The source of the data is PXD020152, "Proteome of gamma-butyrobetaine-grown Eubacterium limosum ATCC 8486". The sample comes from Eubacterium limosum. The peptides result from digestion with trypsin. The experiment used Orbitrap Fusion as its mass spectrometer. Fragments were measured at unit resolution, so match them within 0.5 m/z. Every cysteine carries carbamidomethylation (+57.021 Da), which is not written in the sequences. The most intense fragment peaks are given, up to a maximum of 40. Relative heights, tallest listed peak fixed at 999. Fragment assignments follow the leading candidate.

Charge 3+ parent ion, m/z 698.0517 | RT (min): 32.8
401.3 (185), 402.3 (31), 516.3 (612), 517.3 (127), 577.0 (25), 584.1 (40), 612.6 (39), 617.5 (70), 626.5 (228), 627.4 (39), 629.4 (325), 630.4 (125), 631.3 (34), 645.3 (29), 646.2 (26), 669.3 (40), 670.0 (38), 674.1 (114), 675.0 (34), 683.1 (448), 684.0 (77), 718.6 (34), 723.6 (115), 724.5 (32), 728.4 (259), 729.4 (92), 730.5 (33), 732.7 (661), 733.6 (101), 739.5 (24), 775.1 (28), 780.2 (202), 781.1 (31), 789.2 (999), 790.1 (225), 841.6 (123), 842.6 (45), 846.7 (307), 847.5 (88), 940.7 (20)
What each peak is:
  401.3 y3
  402.3 y3 M+1
  516.3 y4
  517.3 y4 M+1
  577.0 b12++
  612.6 y11++
  626.5 b13++
  629.4 y5
  630.4 y5 M+1
  674.1 b14-H2O++
  683.1 b14++
  723.6 b15-H2O++
  728.4 y6
  729.4 y6 M+1
  732.7 b15++
  780.2 b16-H2O++
  789.2 b16++
  841.6 y7
  842.6 y7 M+1
  846.7 b17++
  940.7 y8
Call: RTGLVGIGDGPEVLVLDPER (confidence 90%)
Modified residues: none | Chemical formula: C91H154N26O30 | Monoisotopic mass: 2091.1324 Da | Share of listed intensity explained: 83% | Bond coverage: 7 of 19 | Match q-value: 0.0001 | From protein: Cell division protein SepF (sepF, A0AAC9QUH1) | Protein's organism: Eubacterium limosum | Measured neutral mass: 2091.133 Da | Order taken from the database: R1-D9, G10-E12, P18-R20